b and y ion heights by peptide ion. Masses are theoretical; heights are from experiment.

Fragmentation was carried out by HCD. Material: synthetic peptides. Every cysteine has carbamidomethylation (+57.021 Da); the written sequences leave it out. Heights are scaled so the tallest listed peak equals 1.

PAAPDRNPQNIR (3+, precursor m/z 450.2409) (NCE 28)
- 169.097;0.282 b2
- 175.119;0.054 y1
- 240.134;0.128 b3
- 314.182;0.028 y5++
- 361.683;0.019 b7++
- 402.246;0.016 y3
- 449.254;0.079 y7++
- 474.238;0.011 b9++
- 506.768;0.023 y8++
- 555.294;0.721 y9++
- 590.813;0.946 y10++
- 626.331;1.000 y11++
- 741.400;0.019 y6

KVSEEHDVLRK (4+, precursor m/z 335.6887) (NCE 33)
- 147.113;0.148 y1
- 208.653;0.025 y3++
- 228.171;0.060 b2
- 256.489;0.063 y6+++
- 258.187;0.090 y4++
- 303.214;0.269 y2
- 315.203;0.040 b3
- 315.700;0.037 y5++
- 384.230;0.682 y6++
- 413.190;0.023 b7++
- 416.298;0.568 y3
- 448.751;0.152 y7++
- 513.272;0.078 y8++
- 515.366;0.520 y4
- 556.788;0.364 y9++
- 630.393;1.000 y5
- 767.452;0.284 y6
- 896.495;0.126 y7

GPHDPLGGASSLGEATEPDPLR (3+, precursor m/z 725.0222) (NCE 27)
- 155.081;0.019 b2
- 175.119;0.061 y1
- 193.132;0.004 y3++
- 288.203;0.007 y2
- 292.140;0.016 b3
- 299.171;0.134 y5++
- 309.156;0.004 b6++
- 363.693;0.010 y6++
- 366.177;0.005 b8++
- 385.256;0.526 y3
- 401.696;0.038 b9++
- 407.167;0.077 b4
- 414.217;0.011 y7++
- 445.212;0.036 b10++
- 449.735;0.011 y8++
- 488.728;0.065 b11++
- 500.283;0.032 y4
- 504.220;0.004 b5
- 514.256;0.013 y9++
- 542.767;0.011 y10++
- 545.270;0.051 b12++
- 573.781;0.058 b13++
- 597.336;1.000 y5
- 617.304;0.059 b6
- 638.302;0.113 b14++
- 642.825;0.007 y12++
- 673.820;0.065 b15++
- 674.326;0.081 b7
- 686.341;0.008 y13++
- 724.344;0.056 b16++
- 726.378;0.279 y6
- 731.347;0.027 b8
- 788.866;0.043 b17++
- 802.384;0.059 b9
- 827.426;0.294 y7
- 883.950;0.006 y18++
- 889.416;0.040 b10
- 898.463;0.180 y8
- 941.463;0.006 y19++
- 976.448;0.067 b11
- 1027.505;0.061 y9
- 1084.527;0.239 y10
- 1089.532;0.059 b12
- 1146.554;0.033 b13
- 1197.611;0.024 y11
- 1275.596;0.025 b14
- 1284.643;0.010 y12
- 1346.634;0.019 b15
- 1371.675;0.005 y13
- 1447.681;0.006 b16
- 1576.724;0.008 b17

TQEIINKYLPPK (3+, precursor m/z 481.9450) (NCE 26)
- 147.113;0.101 y1
- 171.113;0.013 y3++
- 230.114;0.424 b2
- 244.166;0.187 y2
- 341.218;0.849 y3
- 359.156;0.118 b3
- 373.234;0.034 y6++
- 430.255;0.077 y7++
- 454.302;0.122 y4
- 472.240;0.099 b4
- 486.797;0.149 y8++
- 495.766;0.014 b8++
- 543.340;0.152 y9++
- 552.308;0.014 b9++
- 585.324;0.046 b5
- 607.861;1.000 y10++
- 617.366;0.166 y5
- 671.890;0.154 y11++
- 745.461;0.077 y6
- 827.462;0.020 b7
- 859.504;0.100 y7
- 972.588;0.088 y8
- 990.525;0.045 b8

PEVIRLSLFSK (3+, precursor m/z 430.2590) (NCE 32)
- 147.113;0.823 y1
- 227.103;0.449 b2
- 234.145;0.770 y2
- 381.213;0.208 y3
- 398.240;0.216 b7++
- 454.782;0.208 b8++
- 531.837;0.508 y9++
- 596.358;1.000 y10++
- 908.556;0.504 b8

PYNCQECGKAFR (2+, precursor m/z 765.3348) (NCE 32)
- 175.119;0.308 y1
- 261.123;0.563 b2
- 322.187;0.212 y2
- 375.166;0.300 b3
- 393.224;0.527 y3
- 535.197;0.132 b4
- 578.255;0.230 y9++
- 578.341;0.310 y5
- 635.277;0.460 y10++
- 663.255;0.130 b5
- 716.808;0.399 y11++
- 738.372;0.572 y6
- 867.414;0.531 y7
- 995.473;0.467 y8
- 1137.445;0.141 b9
- 1155.503;0.595 y9
- 1269.546;1.000 y10
- 1432.610;0.220 y11

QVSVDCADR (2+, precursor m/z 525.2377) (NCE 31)
- 175.119;0.117 y1
- 228.134;0.107 b2
- 290.146;0.041 y2
- 315.166;0.020 b3
- 318.624;0.007 y5++
- 361.183;0.073 y3
- 368.158;0.025 y6++
- 411.674;0.021 y7++
- 521.214;0.314 y4
- 636.241;0.793 y5
- 735.309;0.173 y6
- 822.341;1.000 y7
- 921.409;0.056 y8